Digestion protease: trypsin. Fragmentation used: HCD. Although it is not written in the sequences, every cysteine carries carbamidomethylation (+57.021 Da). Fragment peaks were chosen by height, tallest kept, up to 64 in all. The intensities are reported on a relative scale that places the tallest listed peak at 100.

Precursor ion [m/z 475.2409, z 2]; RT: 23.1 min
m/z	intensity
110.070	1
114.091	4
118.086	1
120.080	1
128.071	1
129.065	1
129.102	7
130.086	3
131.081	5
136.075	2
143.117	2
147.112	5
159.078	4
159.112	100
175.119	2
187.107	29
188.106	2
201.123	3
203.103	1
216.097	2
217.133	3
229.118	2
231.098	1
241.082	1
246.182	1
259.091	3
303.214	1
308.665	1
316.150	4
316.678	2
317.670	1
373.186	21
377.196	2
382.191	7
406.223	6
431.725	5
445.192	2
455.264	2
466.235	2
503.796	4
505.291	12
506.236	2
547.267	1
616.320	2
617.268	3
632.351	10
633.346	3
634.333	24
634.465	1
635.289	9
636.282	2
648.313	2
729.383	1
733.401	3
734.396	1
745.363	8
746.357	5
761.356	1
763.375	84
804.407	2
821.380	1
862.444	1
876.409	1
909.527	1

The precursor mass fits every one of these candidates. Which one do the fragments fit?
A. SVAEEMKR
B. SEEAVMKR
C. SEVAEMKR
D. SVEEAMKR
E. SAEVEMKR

D, which is SVEEAMKR. b and y ion matches: 7 for A, 5 for B, 8 for C, 12 for D and 5 for E.

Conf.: secure
Matched peaks:
a2: 159.112
y1: 175.119
b2: 187.107
internal VE-CO: 201.123
internal VE: 229.118
internal EE-CO: 231.098
internal EE-H2O: 241.082
internal EE: 259.091
y2: 303.214
y5-H2O²⁺: 308.665
b3: 316.150
y5²⁺: 317.670
y6-H2O²⁺: 373.186
y6²⁺: 382.191
y7²⁺: 431.725
b4: 445.192
precursor-H2O²⁺: 466.235
y4: 505.291
y5-H2O: 616.320
y5: 634.333
y6-H2O: 745.363
y6: 763.375
y7: 862.444